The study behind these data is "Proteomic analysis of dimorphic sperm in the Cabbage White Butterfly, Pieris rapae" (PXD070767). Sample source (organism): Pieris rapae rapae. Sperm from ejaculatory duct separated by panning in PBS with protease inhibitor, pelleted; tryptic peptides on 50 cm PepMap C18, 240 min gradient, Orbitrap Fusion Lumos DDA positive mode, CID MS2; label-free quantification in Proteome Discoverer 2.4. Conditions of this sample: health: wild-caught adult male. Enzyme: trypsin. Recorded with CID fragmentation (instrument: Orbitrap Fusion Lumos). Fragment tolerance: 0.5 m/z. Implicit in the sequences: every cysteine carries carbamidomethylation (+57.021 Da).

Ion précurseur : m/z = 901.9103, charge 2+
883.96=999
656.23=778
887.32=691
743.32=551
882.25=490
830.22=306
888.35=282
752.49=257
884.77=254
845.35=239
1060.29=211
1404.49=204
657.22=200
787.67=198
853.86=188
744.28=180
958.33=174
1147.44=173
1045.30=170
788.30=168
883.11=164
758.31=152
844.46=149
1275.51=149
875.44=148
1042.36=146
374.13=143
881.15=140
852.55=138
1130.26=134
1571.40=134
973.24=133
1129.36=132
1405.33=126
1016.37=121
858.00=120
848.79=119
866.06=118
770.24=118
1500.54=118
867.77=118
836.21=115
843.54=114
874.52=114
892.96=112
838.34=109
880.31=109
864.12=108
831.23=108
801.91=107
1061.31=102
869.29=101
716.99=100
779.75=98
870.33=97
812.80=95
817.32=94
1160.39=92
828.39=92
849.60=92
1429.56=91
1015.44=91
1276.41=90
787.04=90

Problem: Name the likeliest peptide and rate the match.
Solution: EAVVEDDSAGSSPNAAAGR
Reliability: almost certain, 99%

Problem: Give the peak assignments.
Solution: 374.13 = y4, 656.23 = y7, 743.32 = y8, 830.22 = y9, 887.32 = y10, 958.33 = y11, 1045.30 = y12, 1160.39 = y13, 1275.51 = y14, 1404.49 = y15, 752.49 = y16(2+), 801.91 = y17(2+), 758.31 = b7, 845.35 = b8, 973.24 = b10, 1060.29 = b11, 1147.44 = b12, 1429.56 = b15, 1500.54 = b16, 1571.40 = b17, 869.29 = y10-H2O, 1042.36 = b11-H2O, 1129.36 = b12-H2O, 817.32 = a8, 892.96 = prec-H2O(2+), 657.22 = y7 M+1, 744.28 = y8 M+1, 831.23 = y9 M+1, 888.35 = y10 M+1, 1061.31 = b11 M+1, 1276.41 = y14 M+1, 1405.33 = y15 M+1

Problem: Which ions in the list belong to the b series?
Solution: b7, b8, b10, b11, b12, b15, b16 and b17.

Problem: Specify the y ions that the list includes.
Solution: y4, y7, y8, y9, y10, y11, y12, y13, y14, y15, y16 and y17.

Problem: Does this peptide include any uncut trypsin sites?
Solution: Zero.